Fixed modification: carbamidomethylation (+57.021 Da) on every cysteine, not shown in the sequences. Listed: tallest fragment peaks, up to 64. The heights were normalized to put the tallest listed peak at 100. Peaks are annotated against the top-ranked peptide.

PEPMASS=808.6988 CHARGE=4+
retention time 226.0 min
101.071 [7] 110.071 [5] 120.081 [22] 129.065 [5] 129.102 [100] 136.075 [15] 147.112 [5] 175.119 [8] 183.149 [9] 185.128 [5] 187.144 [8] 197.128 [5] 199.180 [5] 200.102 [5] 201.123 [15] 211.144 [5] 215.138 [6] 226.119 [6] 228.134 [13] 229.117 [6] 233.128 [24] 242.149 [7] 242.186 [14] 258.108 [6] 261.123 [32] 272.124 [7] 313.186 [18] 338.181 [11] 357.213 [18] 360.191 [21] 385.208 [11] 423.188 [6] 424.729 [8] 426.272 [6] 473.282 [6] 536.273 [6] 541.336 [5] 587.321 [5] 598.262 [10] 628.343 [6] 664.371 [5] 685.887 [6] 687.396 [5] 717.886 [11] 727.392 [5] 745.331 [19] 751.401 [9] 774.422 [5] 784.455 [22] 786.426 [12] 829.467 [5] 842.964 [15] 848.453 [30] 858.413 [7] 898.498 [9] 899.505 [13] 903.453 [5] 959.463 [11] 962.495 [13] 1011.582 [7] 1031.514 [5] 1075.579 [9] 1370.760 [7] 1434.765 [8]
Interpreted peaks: y1 +K 147.112, y3 +M(+15.99)E 423.188, y4 +L 536.273, y5 +K 664.371, y6 +S 751.401, y7 +P 848.453, y7^2 424.729, y8 +N 962.495, y9 +L 1075.579, y12 +PYV 1434.765, y12^2 717.886, y13^2 +I 774.422, b2 +LK 242.186, b3 +D 357.213, b5 +IA 541.336, b7 +GE 727.392, b14^2 786.426, b15^2 +L 842.964, b16^2 +I 899.505, y1-H2O 129.102, y7-CH4SO 784.455, y8-CH4SO 898.498, y9-CH4SO 1011.582, y12-CH4SO 1370.760, y12-CH4SO^2 685.887, internal IAG 242.149, internal AGE 258.108, internal LQA 313.186, internal PYV 360.191, internal LQAL 426.272, internal PYVLN 587.321, immonium Q 101.071, immonium F 120.081, immonium Y 136.075
Proposed peptide: LKDIAGEFKEQLQALIPYVLNPSKLM(+15.99)EK (confidence 0.99)
PTMs: oxidation on M26
Formula: C148H243N35O43S
Monoisotopic mass: 3230.7625 Da
Precursor error: +1.1 ppm
Species: Homo sapiens
Observed mass: 3230.766 Da

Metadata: Sample species: Homo sapiens. Recorded for this sample: material: primary fibroblasts; treatment: untreated control; extract: cytoplasmic fraction; method: LC-MS/MS data-dependent, Q Exactive, label-free. Proteins were proteolysed with trypsin. Precursors were fragmented using HCD.